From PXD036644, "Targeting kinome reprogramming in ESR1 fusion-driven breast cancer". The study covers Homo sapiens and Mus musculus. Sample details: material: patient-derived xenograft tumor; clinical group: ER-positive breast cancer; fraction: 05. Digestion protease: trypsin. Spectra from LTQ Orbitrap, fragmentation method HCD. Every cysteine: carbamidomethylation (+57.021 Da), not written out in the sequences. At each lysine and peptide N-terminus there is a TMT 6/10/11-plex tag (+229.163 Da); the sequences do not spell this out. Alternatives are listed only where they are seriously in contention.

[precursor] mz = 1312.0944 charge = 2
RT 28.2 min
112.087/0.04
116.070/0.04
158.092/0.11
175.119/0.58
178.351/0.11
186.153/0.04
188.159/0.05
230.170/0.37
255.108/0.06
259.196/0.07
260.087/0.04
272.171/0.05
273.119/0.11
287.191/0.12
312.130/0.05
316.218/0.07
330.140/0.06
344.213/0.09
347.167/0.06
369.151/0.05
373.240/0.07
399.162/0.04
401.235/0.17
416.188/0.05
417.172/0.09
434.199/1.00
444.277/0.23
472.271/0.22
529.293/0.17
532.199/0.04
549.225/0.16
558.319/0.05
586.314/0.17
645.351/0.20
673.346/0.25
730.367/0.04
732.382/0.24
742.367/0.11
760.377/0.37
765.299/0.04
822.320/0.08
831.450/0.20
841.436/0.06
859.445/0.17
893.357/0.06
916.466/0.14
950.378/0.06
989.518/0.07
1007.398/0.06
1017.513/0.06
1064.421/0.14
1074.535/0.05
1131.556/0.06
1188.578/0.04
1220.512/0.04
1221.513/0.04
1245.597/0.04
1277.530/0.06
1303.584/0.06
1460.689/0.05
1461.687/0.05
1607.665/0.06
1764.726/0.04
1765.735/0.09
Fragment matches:
y(4) 434.20
y(1) 175.12
whole tag 230.17
b(8) 760.38
b(7) 673.35
a(8) 732.38
a(4) 444.28
b(4) 472.27
a(7) 645.35
a(9) 831.45
b(9) 859.45
b(5) 529.29
b(3) 401.24
b(6) 586.31
y(5) 549.23
y(12) 1064.42
b(10) 916.47
b(1) 287.19
y(2)-NH3 273.12
b(8)-H2O 742.37
y(1)-NH3 158.09
y(4)-NH3 417.17
b(2) 344.21
y(8) 822.32
a(11) 989.52
a(3) 373.24
a(1) 259.20
a(2) 316.22
y(15) 1277.53
b(11) 1017.51
y(10) 950.38
precursor-NH3++ 1303.58
b(9)-H2O 841.44
y(9) 893.36
y(3)-NH3 330.14
y(11) 1007.40
b(13) 1131.56
y(3) 347.17
b(18) M+1 1461.69
b(18) 1460.69
y(4)-H2O 416.19
a(6) 558.32
b(12) 1074.54
y(5)-NH3 532.20
b(14) 1188.58
int DSG 260.09
y(14) M+1 1221.51
y(7) 765.30
b(15) 1245.60
y(22) 1764.73
y(14) 1220.51
R-NH3 immonium 112.09
Putative IDs: {"GGGAGGSSVGTGGGGTGGVGGGAGSEDSGDR": "99%"}
Formula: C97[13C]4H164N35[15N]O46; Calculated mass: 2622.1705 Da; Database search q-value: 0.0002; Source protein: E3 ubiquitin-protein ligase RING1 (RING1, Q06587); Residues: 205-235; Organism: Homo sapiens